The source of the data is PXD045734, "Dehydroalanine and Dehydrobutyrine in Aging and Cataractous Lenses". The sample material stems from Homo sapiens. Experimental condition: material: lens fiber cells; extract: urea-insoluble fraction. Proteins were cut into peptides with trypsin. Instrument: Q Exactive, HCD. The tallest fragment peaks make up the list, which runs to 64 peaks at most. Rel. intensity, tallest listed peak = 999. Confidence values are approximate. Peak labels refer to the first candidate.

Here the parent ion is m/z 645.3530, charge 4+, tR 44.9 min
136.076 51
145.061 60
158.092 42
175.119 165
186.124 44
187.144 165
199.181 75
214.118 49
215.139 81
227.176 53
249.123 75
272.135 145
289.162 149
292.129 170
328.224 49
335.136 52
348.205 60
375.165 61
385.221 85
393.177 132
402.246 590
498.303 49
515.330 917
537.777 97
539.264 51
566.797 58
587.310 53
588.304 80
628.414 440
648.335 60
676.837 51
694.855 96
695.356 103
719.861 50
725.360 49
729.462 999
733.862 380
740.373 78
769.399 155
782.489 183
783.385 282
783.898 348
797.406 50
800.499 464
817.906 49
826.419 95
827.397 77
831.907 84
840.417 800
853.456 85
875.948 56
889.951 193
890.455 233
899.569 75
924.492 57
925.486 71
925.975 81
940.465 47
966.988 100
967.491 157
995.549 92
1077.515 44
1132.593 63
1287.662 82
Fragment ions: 175.119 -> y1; 289.162 -> y2; 402.246 -> y3; 515.330 -> y4; 628.414 -> y5; 729.462 -> y6; 800.499 -> y7; 899.569 -> y8; 145.061 -> b2; 292.129 -> b3; 393.177 -> b4; 740.373 -> b7; 853.456 -> b8; 924.492 -> b9; 1132.593 -> b11; 566.797 -> b11^2+; 648.335 -> b12^2+; 676.837 -> b13^2+; 733.862 -> b14^2+; 840.417 -> b16^2+; 889.951 -> b17^2+; 158.092 -> y1-17; 272.135 -> y2-17; 385.221 -> y3-17; 498.303 -> y4-17; 782.489 -> y7-18; 375.165 -> b4-18; 831.907 -> b16-17^2+; 966.988 -> b19-18^2+; 967.491 -> b19-17^2+; 186.124 -> int NV-28; 187.144 -> int TL-28; 199.181 -> int LL-28; 214.118 -> int NV; 215.139 -> int TL; 227.176 -> int LL; 249.123 -> int FT; 328.224 -> int TLL; 335.136 -> int YGN; 348.205 -> int PLH; 136.076 -> imm Y; 890.455 -> b17^2+ M+1
Likeliest peptide: SGFTPLHIAAHYGNVNVATLLLNR
Assignment confidence: confident, 99%
Mods: none
Monoisotopic mass: 2577.3816 Da
Error: +0.5 ppm
Protein match: Ankyrin-2 (ANK2, Q01484)
Protein positions: 232-255
Organism: Homo sapiens
Specificity: one end was not made by the enzyme